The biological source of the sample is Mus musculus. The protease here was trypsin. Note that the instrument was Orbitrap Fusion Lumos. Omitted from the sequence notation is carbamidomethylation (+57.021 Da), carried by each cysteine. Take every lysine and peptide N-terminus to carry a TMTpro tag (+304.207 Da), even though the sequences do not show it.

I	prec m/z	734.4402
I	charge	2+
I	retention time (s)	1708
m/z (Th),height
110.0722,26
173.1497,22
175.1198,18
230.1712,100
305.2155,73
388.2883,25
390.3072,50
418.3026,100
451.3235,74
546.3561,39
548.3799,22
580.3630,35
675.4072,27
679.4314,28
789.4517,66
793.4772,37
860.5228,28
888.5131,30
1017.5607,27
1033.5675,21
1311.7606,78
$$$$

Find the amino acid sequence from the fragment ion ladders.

Precursor m/z 734.4402, charge 2+, neutral mass 1466.866 Da.

y ladder from the C-terminus, baseline water + proton = 19.018:
y1 451.3235: +432.3057 = K(+304.21)
y2 580.3630: +129.0395 = E
y3 679.4314: +99.0684 = V
y4 793.4772: +114.0458 = N
What is left from the last y ion to MH+: 674.40 = a gap, not read here

b-ion series, N-terminus onward, starting at 1.007 (a proton):
b1 418.3026: +417.2953 = L/I with the terminal +304.21
b2 546.3561: +128.0535 = Q
b3 675.4072: +129.0511 = E
b4 789.4517: +114.0445 = N
b5 888.5131: +99.0614 = V
b6 1017.5607: +129.0476 = E
Going from the last b ion to the whole peptide (MH+ minus water): 432.30 = K(+304.21)

matched_peptide = LQENVEK; calculated_mass = 1466.859 Da. The ladders do not distinguish L from I.

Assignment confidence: 90%
Other contenders: IQENVEK 5%
Annotated peaks, assuming the first: b1 (418.30), y1 (451.32), cleaved tag (305.22), b4 (789.45), a1 (390.31), b2 (546.36), y4 (793.48), y2 (580.36), b5 (888.51), y3 (679.43), a5 (860.52), b3 (675.41), b6 (1017.56), y6-NH3 (1033.57)